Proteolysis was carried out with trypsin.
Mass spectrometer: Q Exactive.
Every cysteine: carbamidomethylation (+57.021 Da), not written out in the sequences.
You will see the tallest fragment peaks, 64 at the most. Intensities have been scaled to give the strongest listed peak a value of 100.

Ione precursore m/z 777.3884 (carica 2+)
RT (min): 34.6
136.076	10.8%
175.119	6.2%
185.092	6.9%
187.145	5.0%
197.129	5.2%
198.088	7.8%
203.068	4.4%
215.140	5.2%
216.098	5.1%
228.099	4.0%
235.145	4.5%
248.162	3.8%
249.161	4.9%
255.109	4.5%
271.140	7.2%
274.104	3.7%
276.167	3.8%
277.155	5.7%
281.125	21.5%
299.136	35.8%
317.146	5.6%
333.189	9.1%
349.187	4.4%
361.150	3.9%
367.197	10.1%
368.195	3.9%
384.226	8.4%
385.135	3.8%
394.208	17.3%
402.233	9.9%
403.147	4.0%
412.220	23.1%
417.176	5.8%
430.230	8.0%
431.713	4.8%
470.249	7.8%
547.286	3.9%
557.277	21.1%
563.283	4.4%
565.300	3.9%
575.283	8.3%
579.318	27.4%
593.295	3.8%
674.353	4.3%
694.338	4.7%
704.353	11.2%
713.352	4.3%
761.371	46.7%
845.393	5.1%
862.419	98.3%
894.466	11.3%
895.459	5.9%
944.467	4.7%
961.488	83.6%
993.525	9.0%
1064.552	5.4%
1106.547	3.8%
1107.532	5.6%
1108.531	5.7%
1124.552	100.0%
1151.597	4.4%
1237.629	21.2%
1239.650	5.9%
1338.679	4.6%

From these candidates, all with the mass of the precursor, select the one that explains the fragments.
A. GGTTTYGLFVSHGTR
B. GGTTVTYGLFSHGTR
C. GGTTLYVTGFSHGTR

Choice C (GGTTLYVTGFSHGTR). b and y ions matched: 9 for A, 10 for B and 17 for C.

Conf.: 99%
Fragment ions: 136.076 -> immonium Y; 175.119 -> y1; 187.145 -> int TL-CO; 197.129 -> int TL-H2O; 198.088 -> b3-H2O; 215.140 -> int TL; 216.098 -> b3; 249.161 -> int LY-CO; 276.167 -> y2; 277.155 -> int LY; 299.136 -> b4-H2O; 317.146 -> b4; 333.189 -> y3; 402.233 -> a5; 412.220 -> b5-H2O; 430.230 -> b5; 431.713 -> y8++; 470.249 -> y4; 557.277 -> y5; 565.300 -> a6; 575.283 -> b6-H2O; 593.295 -> b6; 674.353 -> b7-H2O; 704.353 -> y6; 761.371 -> y7; 845.393 -> y8-NH3; 862.419 -> y8; 944.467 -> y9-NH3; 961.488 -> y9; 1106.547 -> y10-H2O; 1107.532 -> y10-NH3; 1108.531 -> y10-NH3 isotope; 1124.552 -> y10; 1237.629 -> y11; 1338.679 -> y12